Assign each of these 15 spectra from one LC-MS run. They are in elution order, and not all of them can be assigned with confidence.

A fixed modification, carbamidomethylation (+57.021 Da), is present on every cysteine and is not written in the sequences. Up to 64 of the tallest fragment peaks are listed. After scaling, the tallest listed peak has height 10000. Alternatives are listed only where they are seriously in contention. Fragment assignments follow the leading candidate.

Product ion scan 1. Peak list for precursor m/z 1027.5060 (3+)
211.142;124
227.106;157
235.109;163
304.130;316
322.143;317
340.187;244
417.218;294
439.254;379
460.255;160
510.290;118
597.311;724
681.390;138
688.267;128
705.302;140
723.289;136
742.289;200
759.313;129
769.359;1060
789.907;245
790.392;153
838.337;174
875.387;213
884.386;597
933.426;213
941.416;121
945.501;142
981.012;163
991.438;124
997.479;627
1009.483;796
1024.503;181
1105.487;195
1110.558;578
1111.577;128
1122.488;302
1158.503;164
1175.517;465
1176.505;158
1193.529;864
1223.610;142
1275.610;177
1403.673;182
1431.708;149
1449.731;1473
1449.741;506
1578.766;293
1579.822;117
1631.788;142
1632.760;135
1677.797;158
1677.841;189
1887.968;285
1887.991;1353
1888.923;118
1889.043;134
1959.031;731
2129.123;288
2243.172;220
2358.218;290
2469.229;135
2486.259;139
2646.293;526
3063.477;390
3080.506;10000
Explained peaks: y4 460.255, y5 597.311, y7 769.359, y8 884.386, y9 997.479, y10 1110.558, y13 1449.731, y14 1578.766, y14++ 789.907, y15 1677.841, y17 1887.991, y18 1959.031, y20 2129.123, y21 2243.172, y22 2358.218, y23 2486.259, y24 2646.293, b2 235.109, b3 322.143, b7 838.337, b10 1122.488, b11 1193.529, b13 1403.673, b15 1631.788, y13-H2O 1431.708, y23-NH3 2469.229, b3-H2O 304.130, b4-H2O 417.218, b6-H2O 705.302, b11-H2O 1175.517, b11-NH3 1176.505, prec 3080.506, int(PEI) 340.187, int(PIVE) 439.254
Rank 1: YASICQDNGLAPIVEPEILLDGDHGIDR, firm

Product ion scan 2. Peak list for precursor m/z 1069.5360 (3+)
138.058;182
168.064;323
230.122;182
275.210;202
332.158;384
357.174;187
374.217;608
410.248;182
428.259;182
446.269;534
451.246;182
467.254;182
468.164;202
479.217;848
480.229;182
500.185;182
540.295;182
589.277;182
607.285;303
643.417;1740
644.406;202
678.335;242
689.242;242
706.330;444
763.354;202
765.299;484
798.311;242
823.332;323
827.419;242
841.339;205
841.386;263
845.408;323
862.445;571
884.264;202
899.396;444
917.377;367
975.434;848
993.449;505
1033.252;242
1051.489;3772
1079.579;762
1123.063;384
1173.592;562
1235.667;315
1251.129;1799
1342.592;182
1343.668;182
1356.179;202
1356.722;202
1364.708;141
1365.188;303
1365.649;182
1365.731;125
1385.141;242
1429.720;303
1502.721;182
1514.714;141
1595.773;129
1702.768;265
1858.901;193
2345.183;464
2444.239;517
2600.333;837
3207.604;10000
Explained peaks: y2 275.210, y6 643.417, y10 1079.579, y10++ 540.295, y12 1235.667, y22 2345.183, y23 2444.239, y24++ 1251.129, y25 2600.333, y26++ 1364.708, b4 479.217, b5 607.285, b7 763.354, b8 862.445, y26-NH3++ 1356.179, b3-H2O 332.158, b8-NH3 845.408, b11-H2O 1173.592
Rank 1: YSVEQVGVTVEFYGGELNGVSFSDPATVKK, good

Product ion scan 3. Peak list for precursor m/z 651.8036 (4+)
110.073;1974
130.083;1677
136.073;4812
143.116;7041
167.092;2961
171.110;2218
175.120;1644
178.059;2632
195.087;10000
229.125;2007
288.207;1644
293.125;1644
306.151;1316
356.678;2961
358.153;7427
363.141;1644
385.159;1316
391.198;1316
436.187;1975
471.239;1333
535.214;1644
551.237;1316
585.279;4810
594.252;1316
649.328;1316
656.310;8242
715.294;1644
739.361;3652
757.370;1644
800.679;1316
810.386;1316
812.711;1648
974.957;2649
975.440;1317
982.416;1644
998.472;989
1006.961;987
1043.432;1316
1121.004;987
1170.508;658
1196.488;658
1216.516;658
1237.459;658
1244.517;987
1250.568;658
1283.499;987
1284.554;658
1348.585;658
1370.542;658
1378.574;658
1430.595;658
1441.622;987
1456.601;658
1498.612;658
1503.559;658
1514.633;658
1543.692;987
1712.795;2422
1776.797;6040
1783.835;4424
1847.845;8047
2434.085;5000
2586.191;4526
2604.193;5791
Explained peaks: y1 175.120, y14 1776.797, y15 1847.845, y16++ 974.957, b2 195.087, b3 358.153, b4 471.239, b5 585.279, b6 656.310, b7 757.370, b17++ 1006.961, y2-NH3 229.125, b7-H2O 739.361, b8-H2O 810.386, a2 167.092, prec 2604.193, int(YLN) 391.198, imm. H 110.073
Rank 1: GHYLNATAGT[+79.9663]CEEMIKRAQFAR, good

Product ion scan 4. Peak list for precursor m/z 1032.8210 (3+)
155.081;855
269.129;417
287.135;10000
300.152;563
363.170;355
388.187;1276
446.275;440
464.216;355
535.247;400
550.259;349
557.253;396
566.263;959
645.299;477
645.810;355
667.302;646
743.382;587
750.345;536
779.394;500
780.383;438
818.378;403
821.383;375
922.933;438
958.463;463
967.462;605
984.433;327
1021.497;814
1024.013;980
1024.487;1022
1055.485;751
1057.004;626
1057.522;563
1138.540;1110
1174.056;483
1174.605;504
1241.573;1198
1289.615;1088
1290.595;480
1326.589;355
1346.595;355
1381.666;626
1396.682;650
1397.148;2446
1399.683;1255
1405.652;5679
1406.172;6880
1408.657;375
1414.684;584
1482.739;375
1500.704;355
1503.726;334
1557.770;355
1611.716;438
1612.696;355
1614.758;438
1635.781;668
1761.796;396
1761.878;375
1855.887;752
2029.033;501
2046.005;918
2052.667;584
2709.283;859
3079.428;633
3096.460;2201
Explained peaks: y3 287.135, y4 388.187, y5 535.247, y7 750.345, y8 821.383, y9 984.433, y10 1055.485, y11 1241.573, y15 1611.716, b2 155.081, b11 1174.605, b12 1289.615, b12++ 645.299, b14++ 743.382, b18 1855.887, b19++ 1021.497, b20++ 1057.004, b21++ 1138.540, b22++ 1174.056, b25 2709.283, b26++ 1405.652, b26-H2O++ 1396.682, b26-NH3++ 1397.148, prec 3096.460, int(TNFT) 464.216
Rank 1: GPLENLNDHLADPVANNAWAYATNFTPGN, good

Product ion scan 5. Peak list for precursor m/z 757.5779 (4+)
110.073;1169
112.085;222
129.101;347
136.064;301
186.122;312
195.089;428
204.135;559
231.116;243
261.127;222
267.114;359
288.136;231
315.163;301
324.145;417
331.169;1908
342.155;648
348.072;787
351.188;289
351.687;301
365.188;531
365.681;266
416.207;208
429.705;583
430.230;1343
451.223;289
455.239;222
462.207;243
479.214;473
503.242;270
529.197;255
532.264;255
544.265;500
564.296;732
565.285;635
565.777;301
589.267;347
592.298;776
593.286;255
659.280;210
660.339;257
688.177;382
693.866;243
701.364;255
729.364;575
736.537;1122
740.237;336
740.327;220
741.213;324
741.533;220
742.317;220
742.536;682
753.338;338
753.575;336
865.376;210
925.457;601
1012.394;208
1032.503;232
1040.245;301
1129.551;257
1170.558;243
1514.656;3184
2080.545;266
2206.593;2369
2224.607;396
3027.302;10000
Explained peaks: y2 204.135, y4 430.230, y5 544.265, y8 925.457, y11 1170.558, b2 195.089, b3 342.155, b4 479.214, b5 592.298, b6 729.364, b6++ 365.188, b7++ 429.705, b8++ 503.242, b10++ 589.267, y3-H2O 315.163, b3-H2O 324.145, a4 451.223, a6 701.364, prec 3027.302, int(GFHL) 455.239, int(PHFNP) 593.286, imm. H 110.073
Rank 1: HGFHLHEFGDTTNGCM[+15.9949]STGPHFNPEGK, firm

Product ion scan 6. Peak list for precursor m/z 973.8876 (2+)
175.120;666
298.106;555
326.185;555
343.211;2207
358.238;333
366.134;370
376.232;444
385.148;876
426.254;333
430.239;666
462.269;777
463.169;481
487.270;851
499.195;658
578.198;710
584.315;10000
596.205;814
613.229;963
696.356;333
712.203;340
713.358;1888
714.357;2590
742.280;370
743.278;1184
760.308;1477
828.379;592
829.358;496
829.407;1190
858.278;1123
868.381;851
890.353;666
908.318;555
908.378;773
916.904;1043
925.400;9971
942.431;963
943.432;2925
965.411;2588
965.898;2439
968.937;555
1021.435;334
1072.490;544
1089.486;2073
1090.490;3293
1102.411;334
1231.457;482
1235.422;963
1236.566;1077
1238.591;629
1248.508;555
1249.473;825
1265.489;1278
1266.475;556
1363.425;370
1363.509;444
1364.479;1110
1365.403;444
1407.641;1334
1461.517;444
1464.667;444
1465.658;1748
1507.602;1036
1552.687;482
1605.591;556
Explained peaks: y1 175.120, y3 343.211, y4 430.239, y5 487.270, y6 584.315, y7 713.358, y8 828.379, y9 942.431, y10 1089.486, y11 1236.566, y13 1407.641, y14 1464.667, b10 858.278, y3-NH3 326.185, y9-NH3 925.400, y10-NH3 1072.490, b6-H3PO4 385.148, b8-H3PO4 499.195, b9-H3PO4 613.229, b10-H3PO4 760.308, b14-H3PO4 1265.489
Rank 1: GGSGGS[+79.9663]GGNFFNDEPGSPAR, tentative / GGS[+79.9663]GGSGGNFFNDEPGSPAR, tentative
The peaks do not settle the modification site.

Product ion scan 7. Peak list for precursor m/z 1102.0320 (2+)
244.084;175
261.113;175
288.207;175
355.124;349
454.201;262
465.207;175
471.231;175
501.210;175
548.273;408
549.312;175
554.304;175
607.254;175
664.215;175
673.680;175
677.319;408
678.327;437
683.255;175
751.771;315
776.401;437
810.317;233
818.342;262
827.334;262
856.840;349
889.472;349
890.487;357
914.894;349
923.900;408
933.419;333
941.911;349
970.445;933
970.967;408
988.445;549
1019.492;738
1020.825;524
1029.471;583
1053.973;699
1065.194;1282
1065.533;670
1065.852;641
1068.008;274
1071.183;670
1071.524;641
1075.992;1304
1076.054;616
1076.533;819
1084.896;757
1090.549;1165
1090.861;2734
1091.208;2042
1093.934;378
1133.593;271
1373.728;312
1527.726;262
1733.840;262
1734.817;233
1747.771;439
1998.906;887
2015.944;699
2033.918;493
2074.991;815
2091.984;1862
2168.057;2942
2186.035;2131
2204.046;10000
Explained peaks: y2 288.207, y5 677.319, y6 776.401, y7 889.472, y11 1373.728, y17 2074.991, y17-NH3++ 1029.471, b3-NH3 355.124, b4-NH3 454.201, b6-H2O 683.255
Rank 1: QDQVDDEELLELVEMEIR, good

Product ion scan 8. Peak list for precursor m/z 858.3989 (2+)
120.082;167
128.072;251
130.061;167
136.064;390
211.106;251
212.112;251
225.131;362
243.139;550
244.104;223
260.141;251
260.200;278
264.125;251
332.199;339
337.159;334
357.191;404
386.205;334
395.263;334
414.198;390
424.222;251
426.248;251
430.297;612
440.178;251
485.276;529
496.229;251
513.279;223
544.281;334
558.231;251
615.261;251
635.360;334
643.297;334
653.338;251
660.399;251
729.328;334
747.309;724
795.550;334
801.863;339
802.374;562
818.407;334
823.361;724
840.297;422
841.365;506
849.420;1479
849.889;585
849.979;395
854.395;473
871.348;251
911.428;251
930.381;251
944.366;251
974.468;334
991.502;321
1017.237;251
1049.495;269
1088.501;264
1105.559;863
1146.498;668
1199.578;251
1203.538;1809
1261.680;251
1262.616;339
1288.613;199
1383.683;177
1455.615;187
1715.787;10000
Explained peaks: y2 260.200, y4 430.297, y6 660.399, y8 974.468, y10 1146.498, y11 1203.538, y15++ 801.863, b2 243.139, b4 414.198, b5 513.279, y9-H3PO4 991.502, y11-H3PO4 1105.559, y12-NH3++ 643.297, a4 386.205, a5 485.276, prec-NH3++ 849.889, imm. F 120.082
Rank 1: LENGVGGDS[+79.9663]FTEAVLK, good

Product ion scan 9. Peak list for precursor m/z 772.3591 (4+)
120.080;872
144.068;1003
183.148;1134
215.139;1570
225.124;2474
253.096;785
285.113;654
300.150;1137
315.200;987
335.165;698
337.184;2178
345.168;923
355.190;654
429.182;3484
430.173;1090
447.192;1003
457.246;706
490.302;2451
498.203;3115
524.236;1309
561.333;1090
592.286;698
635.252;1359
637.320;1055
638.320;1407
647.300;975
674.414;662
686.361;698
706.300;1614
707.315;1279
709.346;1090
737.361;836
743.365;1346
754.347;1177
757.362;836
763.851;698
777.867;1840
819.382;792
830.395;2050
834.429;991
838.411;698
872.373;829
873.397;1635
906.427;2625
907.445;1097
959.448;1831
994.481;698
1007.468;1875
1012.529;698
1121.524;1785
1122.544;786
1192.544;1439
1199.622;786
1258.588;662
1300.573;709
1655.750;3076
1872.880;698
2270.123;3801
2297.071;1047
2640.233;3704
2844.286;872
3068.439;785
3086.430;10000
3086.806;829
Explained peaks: y5 706.300, y6 819.382, y7 906.427, y8 1007.468, y9 1121.524, y10 1192.544, y11++ 647.300, y14++ 777.867, y15 1655.750, y23 2640.233, y25 2844.286, b3 300.150, b4 447.192, b2-H2O 225.124, b4-H2O 429.182, b11-H2O 1300.573, a2 215.139, int(M[+15.9949]PIV) 457.246, imm. F 120.080
Rank 1: ELGM[+15.9949]PIVM[+15.9949]HDYLTGGFTANTSLAHYCR, good

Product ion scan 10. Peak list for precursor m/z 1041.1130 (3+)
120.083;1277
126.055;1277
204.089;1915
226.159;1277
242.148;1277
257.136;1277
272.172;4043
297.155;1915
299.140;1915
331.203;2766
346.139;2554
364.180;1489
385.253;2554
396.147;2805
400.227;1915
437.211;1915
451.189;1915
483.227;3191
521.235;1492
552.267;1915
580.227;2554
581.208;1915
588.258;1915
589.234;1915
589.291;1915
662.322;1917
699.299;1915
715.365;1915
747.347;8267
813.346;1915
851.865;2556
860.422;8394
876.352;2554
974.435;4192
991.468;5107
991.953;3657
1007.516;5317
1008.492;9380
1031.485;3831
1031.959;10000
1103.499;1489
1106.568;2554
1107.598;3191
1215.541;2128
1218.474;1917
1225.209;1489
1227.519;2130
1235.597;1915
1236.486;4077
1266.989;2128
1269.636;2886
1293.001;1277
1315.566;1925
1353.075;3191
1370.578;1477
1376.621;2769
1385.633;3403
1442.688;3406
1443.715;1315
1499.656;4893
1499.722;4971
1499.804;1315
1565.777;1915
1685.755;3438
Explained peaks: y2 272.172, y3 385.253, y7 813.346, y13 1385.633, y28++ 1353.075, b3 346.139, b6 589.234, b13 1236.486, y7-H3PO4 715.365, y9-NH3 1008.492, y27-H2O++ 1315.566, b13-H2O 1218.474
Rank 1: [+42.0106]-M[+15.9949]VGAGDGPSGEGYPSSASASASDVLS[+79.9663]SSSLPR, tentative / [+42.0106]-M[+15.9949]VGAGDGPSGEGYPSSASASASDVLSS[+79.9663]SSLPR, speculative / [+42.0106]-M[+15.9949]VGAGDGPSGEGYPSSASASASDVLSSS[+79.9663]SLPR, speculative / [+42.0106]-M[+15.9949]VGAGDGPSGEGYPSSASASASDVLSSSS[+79.9663]LPR, speculative
The peaks do not settle the modification site.

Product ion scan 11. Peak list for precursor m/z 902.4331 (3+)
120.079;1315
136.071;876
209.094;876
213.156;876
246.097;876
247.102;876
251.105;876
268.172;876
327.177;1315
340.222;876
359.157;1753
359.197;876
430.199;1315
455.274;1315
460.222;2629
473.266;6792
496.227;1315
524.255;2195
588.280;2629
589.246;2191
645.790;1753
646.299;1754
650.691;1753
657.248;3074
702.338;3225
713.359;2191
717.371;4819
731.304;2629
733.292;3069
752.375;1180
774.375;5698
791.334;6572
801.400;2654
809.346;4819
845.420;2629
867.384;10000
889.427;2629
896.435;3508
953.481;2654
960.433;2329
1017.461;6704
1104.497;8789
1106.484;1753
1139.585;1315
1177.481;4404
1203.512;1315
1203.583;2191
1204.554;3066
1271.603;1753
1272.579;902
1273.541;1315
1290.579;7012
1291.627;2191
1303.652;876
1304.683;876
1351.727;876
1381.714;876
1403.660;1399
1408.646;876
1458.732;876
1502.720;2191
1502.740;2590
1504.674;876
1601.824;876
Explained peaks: y4 473.266, y6 717.371, y7 774.375, y9 960.433, y10 1017.461, y11 1104.497, y12 1203.583, b4 460.222, b6 588.280, b12 1177.481, b13 1290.579, b14 1403.660, b15 1502.740, b16 1601.824, y3-NH3 359.197, y14-CH4SO 1351.727, b13-H2O 1272.579, b13-NH3 1273.541, prec-H2O+++ 896.435
Rank 1: NMITGAAQM[+15.9949]DGAILVVSGADGPM[+15.9949]PQTK, good

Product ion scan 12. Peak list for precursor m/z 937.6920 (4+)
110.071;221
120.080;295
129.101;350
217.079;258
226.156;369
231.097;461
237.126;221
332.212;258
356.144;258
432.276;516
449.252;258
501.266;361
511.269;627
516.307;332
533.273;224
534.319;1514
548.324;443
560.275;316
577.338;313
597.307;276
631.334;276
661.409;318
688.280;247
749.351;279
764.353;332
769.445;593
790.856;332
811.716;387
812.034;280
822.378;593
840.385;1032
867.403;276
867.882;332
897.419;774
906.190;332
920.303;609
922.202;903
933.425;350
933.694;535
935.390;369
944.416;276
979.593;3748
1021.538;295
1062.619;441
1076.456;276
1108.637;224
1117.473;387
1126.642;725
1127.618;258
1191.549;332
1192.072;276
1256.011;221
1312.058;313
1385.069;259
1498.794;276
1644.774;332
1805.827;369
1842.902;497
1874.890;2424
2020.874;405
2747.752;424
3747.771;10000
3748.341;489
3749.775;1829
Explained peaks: y4 432.276, y7 769.445, y9 979.593, y10 1126.642, y16 1842.902, y21++ 1191.549, b2 226.156, b9 897.419, b19 2020.874, b25++ 1385.069, y1-H2O 129.101, y10-CH4SO 1062.619, y10-H2O 1108.637, b18-H2O++ 944.416, b21-NH3++ 1117.473, prec-NH3++++ 933.425, int(PEE) 356.144, imm. H 110.071, imm. F 120.080
Rank 1: KPEEIGAGDQGHM[+15.9949]FGYATDETEELM[+15.9949]PLTHVLATK, tentative

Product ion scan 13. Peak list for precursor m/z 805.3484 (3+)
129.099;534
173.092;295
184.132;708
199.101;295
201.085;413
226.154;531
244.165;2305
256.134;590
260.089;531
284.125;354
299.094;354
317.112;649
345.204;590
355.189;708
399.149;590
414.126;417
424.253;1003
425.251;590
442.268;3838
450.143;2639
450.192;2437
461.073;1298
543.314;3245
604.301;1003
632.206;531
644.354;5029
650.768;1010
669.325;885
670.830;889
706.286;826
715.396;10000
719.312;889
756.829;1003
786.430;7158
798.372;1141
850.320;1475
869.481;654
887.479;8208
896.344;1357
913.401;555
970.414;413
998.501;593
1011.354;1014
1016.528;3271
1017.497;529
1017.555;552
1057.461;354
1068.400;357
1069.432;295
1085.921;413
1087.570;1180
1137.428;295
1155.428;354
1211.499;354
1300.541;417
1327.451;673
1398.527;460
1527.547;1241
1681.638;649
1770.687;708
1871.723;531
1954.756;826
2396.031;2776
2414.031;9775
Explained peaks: y2 244.165, y4 442.268, y5 543.314, y6 644.354, y7 715.396, y8 786.430, y9 887.479, y10 1016.528, y11 1087.570, b8 896.344, b9 1011.354, b10 1068.400, b11 1155.428, b13 1327.451, b14 1398.527, b15 1527.547, b17++ 850.320, b18 1770.687, b19 1871.723, b22++ 1085.921, y2-H2O 226.154, y4-H2O 424.253, y9-H2O 869.481, y10-H2O 998.501, b7-H3PO4 669.325, b8-H3PO4 798.372, b9-H3PO4 913.401, b10-H3PO4 970.414, b11-H3PO4 1057.461, b11-H2O 1137.428, b14-H3PO4 1300.541, b14-H3PO4++ 650.768, b17-H2O 1681.638, b20-H2O 1954.756, prec 2414.031, int(TA) 173.092, int(AE) 201.085, int(DGS) 260.089
Rank 1: AKAES[+79.9663]EAEDGSGDAETAATTPTPK, firm

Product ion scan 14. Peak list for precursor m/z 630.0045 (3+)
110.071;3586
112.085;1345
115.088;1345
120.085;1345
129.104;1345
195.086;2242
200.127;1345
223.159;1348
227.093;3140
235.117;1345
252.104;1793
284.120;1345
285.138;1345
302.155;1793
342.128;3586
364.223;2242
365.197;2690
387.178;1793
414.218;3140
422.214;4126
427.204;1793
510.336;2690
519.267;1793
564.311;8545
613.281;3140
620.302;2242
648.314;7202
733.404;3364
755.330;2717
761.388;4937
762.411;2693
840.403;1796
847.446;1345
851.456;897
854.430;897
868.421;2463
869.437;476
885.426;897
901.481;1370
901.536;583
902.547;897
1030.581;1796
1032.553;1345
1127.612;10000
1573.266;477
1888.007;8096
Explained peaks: y4 510.336, y9 1127.612, y9++ 564.311, y13++ 762.411, y15++ 847.446, b2 195.086, b4 365.197, b5 422.214, b6 519.267, b7 648.314, b8 761.388, prec 1888.007, int(PED) 342.128, imm. H 110.071
Rank 1: GHGLGPEIPEDLYHLIK, good

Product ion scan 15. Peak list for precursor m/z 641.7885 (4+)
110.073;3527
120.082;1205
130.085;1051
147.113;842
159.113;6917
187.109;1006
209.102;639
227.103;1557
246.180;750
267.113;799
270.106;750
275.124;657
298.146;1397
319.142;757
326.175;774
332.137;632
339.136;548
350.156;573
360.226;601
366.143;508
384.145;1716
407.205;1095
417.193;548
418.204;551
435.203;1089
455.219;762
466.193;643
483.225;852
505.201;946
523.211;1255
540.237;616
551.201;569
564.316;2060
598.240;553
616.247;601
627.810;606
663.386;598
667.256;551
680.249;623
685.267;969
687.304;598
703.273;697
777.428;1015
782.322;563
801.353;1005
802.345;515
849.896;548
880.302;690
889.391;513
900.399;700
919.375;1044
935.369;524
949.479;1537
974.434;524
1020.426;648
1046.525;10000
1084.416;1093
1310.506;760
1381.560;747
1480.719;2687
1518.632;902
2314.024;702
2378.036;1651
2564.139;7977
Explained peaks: y1 147.113, y2 246.180, y3 360.226, y5 564.316, y6 663.386, y7 777.428, y9 949.479, y10 1046.525, y12++ 627.810, y14 1480.719, y16++ 849.896, y21 2378.036, b2 187.109, b9 1084.416, b11 1310.506, b12 1381.560, b13 1518.632, y1-NH3 130.085, y18-NH3++ 974.434, y21-CH4SO 2314.024, b3-H2O 298.146, b7-CH4SO 802.345, b8-H2O 935.369, b19-H2O++ 1020.426, a2 159.113, prec 2564.139, int(AH) 209.102, int(PE) 227.103, int(HH) 275.124, int(GFN) 319.142, int(PEAH) 435.203, int(PGDNV) 483.225, int(EM[+15.9949]HH) 551.201, imm. H 110.073, imm. F 120.082
Rank 1: SVEM[+15.9949]HHESMPEAHPGDNVGFNVK, good / SVEMHHESM[+15.9949]PEAHPGDNVGFNVK, speculative
The peaks do not settle the modification site.

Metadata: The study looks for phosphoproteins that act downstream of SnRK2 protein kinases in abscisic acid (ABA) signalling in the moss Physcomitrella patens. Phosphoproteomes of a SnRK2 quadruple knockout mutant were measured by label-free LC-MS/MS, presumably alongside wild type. The sample: organism: Physcomitrella patens. The protease here was trypsin. Instrument used: TripleTOF 5600.